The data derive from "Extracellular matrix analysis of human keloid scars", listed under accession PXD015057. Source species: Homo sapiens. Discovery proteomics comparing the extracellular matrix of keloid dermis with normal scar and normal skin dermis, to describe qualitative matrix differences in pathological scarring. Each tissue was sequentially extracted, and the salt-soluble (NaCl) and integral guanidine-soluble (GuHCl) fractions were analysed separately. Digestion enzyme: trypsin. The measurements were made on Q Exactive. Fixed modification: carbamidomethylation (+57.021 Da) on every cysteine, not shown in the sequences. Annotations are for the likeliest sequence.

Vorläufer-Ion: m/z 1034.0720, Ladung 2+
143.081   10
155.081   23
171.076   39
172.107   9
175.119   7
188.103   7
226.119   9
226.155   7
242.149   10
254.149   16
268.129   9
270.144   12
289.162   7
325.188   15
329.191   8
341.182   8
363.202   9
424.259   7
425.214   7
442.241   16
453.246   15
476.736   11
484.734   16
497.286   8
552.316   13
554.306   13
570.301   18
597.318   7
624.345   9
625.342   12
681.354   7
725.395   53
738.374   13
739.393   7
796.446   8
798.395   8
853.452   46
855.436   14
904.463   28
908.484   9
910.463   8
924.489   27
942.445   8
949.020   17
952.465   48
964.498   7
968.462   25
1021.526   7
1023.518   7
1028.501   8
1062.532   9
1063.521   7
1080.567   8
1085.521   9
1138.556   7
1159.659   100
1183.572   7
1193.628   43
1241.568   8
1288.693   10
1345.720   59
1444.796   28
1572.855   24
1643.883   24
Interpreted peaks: y13 (1159.659), y15 (1345.720), y16 (1444.796), y18 (1572.855), y19 (1643.883), y22++ (949.020), int. PGV (254.149), b4 (325.188), int. PGVAGA (453.246), b7 (552.316), y6 (554.306), y7 (625.342), y14 (1288.693), int. GIA (242.149), b11 (908.484), int. AGP (226.119), y5 (497.286), b5 (424.259), y1 (175.119)
Best hit: GLPGVAGAVGEPGPLGIAGPPGAR (99%)
Monoisotopic mass: 2066.1273 Da | Explained intensity: 37% | From protein: Collagen alpha-2(I) chain (COL1A2, P08123) | Location: 883-906 | Order taken from the database: G1-L2, P3-G4, P12-I17, P20-A23